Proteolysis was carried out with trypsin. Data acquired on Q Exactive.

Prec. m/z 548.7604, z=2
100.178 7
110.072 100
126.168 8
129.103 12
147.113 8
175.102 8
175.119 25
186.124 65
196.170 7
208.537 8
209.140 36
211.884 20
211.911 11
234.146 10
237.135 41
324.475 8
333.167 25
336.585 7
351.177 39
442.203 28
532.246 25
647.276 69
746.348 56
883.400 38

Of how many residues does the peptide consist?
A total of 10 residues.

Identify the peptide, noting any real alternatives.
1. NVHVDEGGNR (firm, 99%)

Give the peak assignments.
imm. H	110.072
y1+	175.119
a2+	186.124
int(VH-CO)	209.140
int(VH)	237.135
b3-H2O+	333.167
b3+	351.177
y8++	442.203
y5+	532.246
y6+	647.276
y7+	746.348
y8+	883.400

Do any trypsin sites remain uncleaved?
The peptide contains none.